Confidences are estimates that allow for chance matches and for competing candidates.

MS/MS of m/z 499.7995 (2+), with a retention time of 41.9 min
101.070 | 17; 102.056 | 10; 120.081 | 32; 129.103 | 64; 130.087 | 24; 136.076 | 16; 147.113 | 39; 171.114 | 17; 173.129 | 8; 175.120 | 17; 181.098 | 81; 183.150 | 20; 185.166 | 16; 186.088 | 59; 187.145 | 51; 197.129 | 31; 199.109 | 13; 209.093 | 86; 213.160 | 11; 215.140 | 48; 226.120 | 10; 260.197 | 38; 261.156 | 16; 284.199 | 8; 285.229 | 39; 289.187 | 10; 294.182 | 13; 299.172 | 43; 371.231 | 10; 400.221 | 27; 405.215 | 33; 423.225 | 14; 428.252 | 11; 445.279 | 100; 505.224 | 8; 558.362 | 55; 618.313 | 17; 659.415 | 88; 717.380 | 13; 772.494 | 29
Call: EPITLGQIK
ID confidence: 99%
PTMs: none | Monoisotopic mass: 997.5808 Da | Mass error: +3.7 ppm | Explained intensity: 69% | Backbone bonds with an ion: 6 of 8 | Source protein: Basic membrane protein (tpn39b, A0A0B7GTT8) | Residues: 36-44 | Order not fixed by the main ion series: E1-P2, G6-Q7
Explained peaks:
m/z 445.279: y4
m/z 659.415: y6
m/z 209.093: b2-18
m/z 129.103: y1-18
m/z 186.088: internal GQ
m/z 558.362: y5
m/z 187.145: internal IT-28
m/z 215.140: internal IT
m/z 299.172: internal LGQ
m/z 147.113: y1
m/z 260.197: y2
m/z 197.129: internal IT-18
m/z 772.494: y7
m/z 400.221: internal TLGQ
m/z 130.087: y1-17
m/z 101.070: imm. Q
m/z 423.225: b4-18
m/z 199.109: a2
m/z 428.252: y4-17
m/z 371.231: y3-17
m/z 102.056: a1
Probable co-eluting peptide: GIIVLEDNK, 2+, precursor 500.79. Ions: b2 171.114, y2 261.156, b3 284.199, y4 505.224, y5 618.313, y6 717.380

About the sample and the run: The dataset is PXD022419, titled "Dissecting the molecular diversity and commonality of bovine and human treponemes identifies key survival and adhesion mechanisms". Experimental condition: material: cell pellet. The digesting enzyme was trypsin. Measurements were performed with Q Exactive as the instrument.